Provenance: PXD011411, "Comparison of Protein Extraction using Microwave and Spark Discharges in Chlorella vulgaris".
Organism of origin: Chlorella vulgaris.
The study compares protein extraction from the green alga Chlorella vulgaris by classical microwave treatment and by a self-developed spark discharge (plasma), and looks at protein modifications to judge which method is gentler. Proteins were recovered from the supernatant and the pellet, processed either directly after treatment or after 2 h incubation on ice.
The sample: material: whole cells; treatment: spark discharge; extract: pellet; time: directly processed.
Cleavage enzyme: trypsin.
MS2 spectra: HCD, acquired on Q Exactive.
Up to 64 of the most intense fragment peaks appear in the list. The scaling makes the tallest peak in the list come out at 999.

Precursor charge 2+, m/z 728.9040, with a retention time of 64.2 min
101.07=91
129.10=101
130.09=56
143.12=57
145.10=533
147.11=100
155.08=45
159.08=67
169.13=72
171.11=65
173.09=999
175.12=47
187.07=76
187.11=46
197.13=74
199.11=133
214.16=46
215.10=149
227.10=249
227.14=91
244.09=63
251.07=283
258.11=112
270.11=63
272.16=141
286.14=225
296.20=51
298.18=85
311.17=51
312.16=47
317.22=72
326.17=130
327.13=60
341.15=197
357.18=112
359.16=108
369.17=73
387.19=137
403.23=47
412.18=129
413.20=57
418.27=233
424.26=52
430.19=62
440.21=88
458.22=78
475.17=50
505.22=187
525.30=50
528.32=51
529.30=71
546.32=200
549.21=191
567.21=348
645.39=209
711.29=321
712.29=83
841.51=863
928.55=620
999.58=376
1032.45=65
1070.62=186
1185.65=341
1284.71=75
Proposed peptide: TAVDAASPVVQTGLK [firm, 99%]
Mass error: +0.1 ppm
From protein: Rhodanese domain-containing protein (D9Q98_006445, A0A9D4TKB0)
Residues: 129-143
Organism: Chlorella vulgaris
Measured neutral mass: 1455.793 Da
Residues the ladder does not order: T1-A2, P8-V9, G13-L14
Ion assignments: 101.07 [imm Q]; 129.10 [y1-H2O]; 130.09 [y1-NH3]; 143.12 [AV-CO internal]; 145.10 [a2]; 147.11 [y1]; 155.08 [b2-H2O]; 159.08 [AS internal]; 169.13 [PV-CO internal]; 171.11 [AV internal]; 173.09 [b2]; 187.07 [DA internal]; 187.11 [VD-CO internal]; 197.13 [PV internal]; 215.10 [VD internal]; 258.11 [DAA internal]; 272.16 [b3]; 286.14 [AVD internal]; 296.20 [PVV internal]; 317.22 [y3]; 357.18 [AVDA internal]; 369.17 [b4-H2O]; 387.19 [b4]; 418.27 [y4]; 424.26 [PVVQ internal]; 440.21 [b5-H2O]; 458.22 [b5]; 525.30 [PVVQT internal]; 528.32 [y5-H2O]; 529.30 [y5-NH3]; 546.32 [y5]; 645.39 [y6]; 841.51 [y8]; 928.55 [y9]; 999.58 [y10]; 1070.62 [y11]; 1185.65 [y12]; 1284.71 [y13]